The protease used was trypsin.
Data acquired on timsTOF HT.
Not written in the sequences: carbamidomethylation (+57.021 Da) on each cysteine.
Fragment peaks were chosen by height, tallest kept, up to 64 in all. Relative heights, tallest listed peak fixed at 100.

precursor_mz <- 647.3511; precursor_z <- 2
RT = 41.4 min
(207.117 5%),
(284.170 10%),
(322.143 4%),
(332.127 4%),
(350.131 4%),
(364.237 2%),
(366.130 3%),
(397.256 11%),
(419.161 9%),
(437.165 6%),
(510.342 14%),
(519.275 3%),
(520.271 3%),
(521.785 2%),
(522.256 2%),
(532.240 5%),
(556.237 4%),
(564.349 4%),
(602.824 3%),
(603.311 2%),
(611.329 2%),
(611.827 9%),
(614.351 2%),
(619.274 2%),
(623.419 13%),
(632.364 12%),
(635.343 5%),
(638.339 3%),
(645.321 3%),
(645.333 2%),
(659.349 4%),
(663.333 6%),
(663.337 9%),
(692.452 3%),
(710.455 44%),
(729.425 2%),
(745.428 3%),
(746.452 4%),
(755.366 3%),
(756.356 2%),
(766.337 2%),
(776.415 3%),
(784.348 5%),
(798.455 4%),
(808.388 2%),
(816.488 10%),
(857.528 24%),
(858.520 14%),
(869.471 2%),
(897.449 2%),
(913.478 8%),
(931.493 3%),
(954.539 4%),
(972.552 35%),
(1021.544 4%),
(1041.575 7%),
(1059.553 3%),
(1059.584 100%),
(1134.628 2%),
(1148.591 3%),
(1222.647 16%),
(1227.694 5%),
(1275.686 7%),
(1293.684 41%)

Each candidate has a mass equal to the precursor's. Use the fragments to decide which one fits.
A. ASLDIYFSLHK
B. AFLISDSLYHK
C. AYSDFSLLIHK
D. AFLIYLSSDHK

C

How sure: confident
Matched peaks:
y2+	284.170
b3+	322.143
int. LIH	364.237
int. YSD	366.130
y3+	397.256
b4-H2O+	419.161
b4+	437.165
y4+	510.342
y9-NH3++	521.785
y10-H2O++	602.824
y10-NH3++	603.311
y10++	611.827
y5+	623.419
precursor-H2O++	638.339
y6-H2O+	692.452
y6+	710.455
a7+	756.356
b7-H2O+	766.337
b7+	784.348
y7+	857.528
b8+	897.449
y8-H2O+	954.539
y8+	972.552
y9-H2O+	1041.575
y9+	1059.584
y10+	1222.647
precursor+	1293.684